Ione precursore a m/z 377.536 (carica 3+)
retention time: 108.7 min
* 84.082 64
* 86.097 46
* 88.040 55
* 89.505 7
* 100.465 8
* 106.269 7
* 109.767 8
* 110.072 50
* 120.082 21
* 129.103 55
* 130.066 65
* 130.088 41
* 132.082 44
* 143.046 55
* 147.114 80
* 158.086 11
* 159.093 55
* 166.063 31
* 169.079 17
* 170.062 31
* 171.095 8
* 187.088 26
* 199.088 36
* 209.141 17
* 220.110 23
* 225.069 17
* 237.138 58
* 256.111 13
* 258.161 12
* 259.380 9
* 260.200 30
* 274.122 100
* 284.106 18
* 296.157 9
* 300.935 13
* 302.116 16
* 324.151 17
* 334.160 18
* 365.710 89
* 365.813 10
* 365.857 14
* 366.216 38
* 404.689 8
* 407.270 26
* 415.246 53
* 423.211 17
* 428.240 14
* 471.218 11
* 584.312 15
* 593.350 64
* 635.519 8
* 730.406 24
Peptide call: DWVHWFLK [firm]
Molecular formula: C58H75N13O11
Calculated monoisotopic mass: 1129.5709 Da
Explained intensity: 64%
Cleavages seen: 6 of 7
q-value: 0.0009
Protein: Membrane-bound acylglycerophosphatidylinositol O-acyltransferase MBOAT7 (MBOAT7, Q96N66)
Residues: 396-403
Species: Homo sapiens
Measured neutral mass: 1129.586 Da
Peptide ends: one end was not made by the enzyme
Order taken from the database: D1-W2
Fragment matches:
274.122	a2
365.710	y5++
147.114	y1
593.350	y4
84.082	immonium K-NH3
237.138	internal-VH
159.093	immonium W
88.040	a1
129.103	y1-H2O
415.246	y6++
110.072	immonium H
86.097	immonium L/I
130.088	y1-NH3
260.200	y2
407.270	y3
730.406	y5
120.082	immonium F
334.160	internal-WF
284.106	b2-H2O
209.141	internal-VH-CO
324.151	internal-HW
302.116	b2
471.218	internal-HWF

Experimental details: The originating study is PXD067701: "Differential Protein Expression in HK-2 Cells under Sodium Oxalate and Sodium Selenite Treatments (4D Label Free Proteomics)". This sample is of Homo sapiens origin. The digesting enzyme was trypsin. The peptide ions were fragmented by HCD; the mass spectrometer was Q Exactive.